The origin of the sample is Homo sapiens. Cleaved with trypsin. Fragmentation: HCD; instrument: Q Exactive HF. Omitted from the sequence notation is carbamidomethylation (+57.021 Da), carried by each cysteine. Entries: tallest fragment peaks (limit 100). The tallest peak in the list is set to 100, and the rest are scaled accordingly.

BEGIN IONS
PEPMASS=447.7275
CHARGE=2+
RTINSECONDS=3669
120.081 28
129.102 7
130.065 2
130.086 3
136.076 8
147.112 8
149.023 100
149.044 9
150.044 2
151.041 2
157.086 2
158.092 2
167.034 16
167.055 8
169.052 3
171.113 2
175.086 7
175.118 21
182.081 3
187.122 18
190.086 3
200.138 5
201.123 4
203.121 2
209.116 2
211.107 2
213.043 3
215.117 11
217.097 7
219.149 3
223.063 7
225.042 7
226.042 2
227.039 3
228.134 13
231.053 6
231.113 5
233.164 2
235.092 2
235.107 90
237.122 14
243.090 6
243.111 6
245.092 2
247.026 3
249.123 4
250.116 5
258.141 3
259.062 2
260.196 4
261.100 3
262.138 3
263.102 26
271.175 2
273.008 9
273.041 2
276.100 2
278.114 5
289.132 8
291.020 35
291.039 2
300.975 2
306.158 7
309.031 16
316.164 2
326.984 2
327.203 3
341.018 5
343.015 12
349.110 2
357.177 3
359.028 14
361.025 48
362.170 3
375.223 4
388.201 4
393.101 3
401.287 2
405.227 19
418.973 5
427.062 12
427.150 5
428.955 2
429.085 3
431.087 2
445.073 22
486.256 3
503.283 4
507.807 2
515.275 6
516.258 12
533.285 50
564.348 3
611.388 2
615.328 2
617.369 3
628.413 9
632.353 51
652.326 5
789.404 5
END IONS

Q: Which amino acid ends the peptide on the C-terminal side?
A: Arginine (R).

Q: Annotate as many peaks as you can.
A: 175.118 -> y1 | 306.158 -> y2 | 405.227 -> y3 | 533.285 -> y4 | 632.353 -> y5 | 263.102 -> b2 | 362.170 -> b3 | 158.092 -> y1-NH3 | 289.132 -> y2-NH3 | 388.201 -> y3-NH3 | 515.275 -> y4-H2O | 516.258 -> y4-NH3 | 615.328 -> y5-NH3 | 245.092 -> b2-H2O | 235.107 -> a2 | 327.203 -> internal VQV | 120.081 -> imm. F

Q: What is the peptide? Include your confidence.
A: DFVQVMR
How sure: highly likely

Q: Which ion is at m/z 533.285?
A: What appears at m/z 533.285 is y4, namely the last 4 residues (QVMR), charge 1+.

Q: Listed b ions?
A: b2 and b3.

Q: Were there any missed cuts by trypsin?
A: None present.

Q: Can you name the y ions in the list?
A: y1, y2, y3, y4 and y5.